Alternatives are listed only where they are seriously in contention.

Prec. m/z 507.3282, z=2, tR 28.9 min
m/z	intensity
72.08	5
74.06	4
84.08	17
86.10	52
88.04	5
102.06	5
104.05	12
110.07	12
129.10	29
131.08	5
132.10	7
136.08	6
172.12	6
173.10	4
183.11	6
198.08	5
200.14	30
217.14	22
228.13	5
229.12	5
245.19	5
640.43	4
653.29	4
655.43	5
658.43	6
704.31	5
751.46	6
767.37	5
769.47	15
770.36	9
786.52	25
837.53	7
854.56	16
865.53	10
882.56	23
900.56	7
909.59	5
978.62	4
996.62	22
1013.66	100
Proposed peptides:
- NLKRKEIL	0.95
Modified residues: none; Theoretical neutral mass: 1012.6393 Da; Mass error: +2.5 ppm; Intensity explained: 43%; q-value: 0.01; Protein: Protein KRI1 homolog (KRI1, Q8N9T8); Position in protein: 355-362; Protein's organism: Homo sapiens; Neutral mass: 1012.642 Da; Stretches of unproven order: N1-L2, R4-K5
Matched peaks: imm(K-NH3) = 84.08; imm(L/I) = 86.10; imm(E) = 102.06; y1 = 132.10; a2 = 200.14; b2 = 228.13; y2 = 245.19; b5 = 640.43; y5 = 658.43; b6-H2O = 751.46; b6 = 769.47; y6 = 786.52; a7 = 854.56; b7-NH3 = 865.53; b7 = 882.56

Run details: The sample is from Homo sapiens. Sample details: extract: MHC class I immunoprecipitated peptides. The peptides went into the measurement without being digested by a protease. MS used: orbitrap.